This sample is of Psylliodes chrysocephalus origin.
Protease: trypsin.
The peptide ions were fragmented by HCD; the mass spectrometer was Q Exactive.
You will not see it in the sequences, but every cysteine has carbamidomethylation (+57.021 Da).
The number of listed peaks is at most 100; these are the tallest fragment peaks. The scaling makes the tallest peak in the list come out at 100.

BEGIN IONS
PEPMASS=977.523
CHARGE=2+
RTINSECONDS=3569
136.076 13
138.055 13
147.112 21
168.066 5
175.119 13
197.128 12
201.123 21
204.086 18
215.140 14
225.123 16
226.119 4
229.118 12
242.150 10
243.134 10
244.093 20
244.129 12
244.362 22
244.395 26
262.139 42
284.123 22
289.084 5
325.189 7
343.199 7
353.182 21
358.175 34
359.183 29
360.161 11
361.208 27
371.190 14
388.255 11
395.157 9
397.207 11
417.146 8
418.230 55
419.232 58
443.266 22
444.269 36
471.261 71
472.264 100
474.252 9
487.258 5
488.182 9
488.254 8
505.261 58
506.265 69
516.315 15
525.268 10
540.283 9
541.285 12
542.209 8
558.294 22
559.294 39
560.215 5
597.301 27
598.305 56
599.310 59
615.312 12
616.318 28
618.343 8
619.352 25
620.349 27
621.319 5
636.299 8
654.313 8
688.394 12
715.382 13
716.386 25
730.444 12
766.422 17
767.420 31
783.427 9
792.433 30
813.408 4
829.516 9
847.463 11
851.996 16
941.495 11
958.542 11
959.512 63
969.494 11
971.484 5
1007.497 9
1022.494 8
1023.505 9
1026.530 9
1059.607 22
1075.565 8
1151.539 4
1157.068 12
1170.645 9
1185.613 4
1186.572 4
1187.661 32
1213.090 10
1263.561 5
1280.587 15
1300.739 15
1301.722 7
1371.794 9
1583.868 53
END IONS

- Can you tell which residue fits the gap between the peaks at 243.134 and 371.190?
  Delta = 128.056; match: glutamine (Q) (residue mass 128.059).

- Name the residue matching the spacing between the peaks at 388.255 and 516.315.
  gap=128.060; residue=glutamine (Q); residue mass=128.059

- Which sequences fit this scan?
  1. ELQPDAIQTEVTIQLQK	90%

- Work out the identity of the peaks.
  147.112 -> y1, 388.255 -> y3, 516.315 -> y4, 730.444 -> y6, 829.516 -> y7, 958.542 -> y8, 1059.607 -> y9, 1187.661 -> y10, 1300.739 -> y11, 1371.794 -> y12, 1583.868 -> y14, 792.433 -> y14++, 243.134 -> b2, 371.190 -> b3, 654.313 -> b6, 471.261 -> y8-NH3++, 1170.645 -> y10-NH3, 783.427 -> y14-H2O++, 847.463 -> y15-H2O++, 225.123 -> b2-H2O, 353.182 -> b3-H2O, 636.299 -> b6-H2O, 215.140 -> a2, 343.199 -> a3, 284.123 -> int. PDA, 397.207 -> int. PDAI, 525.268 -> int. PDAIQ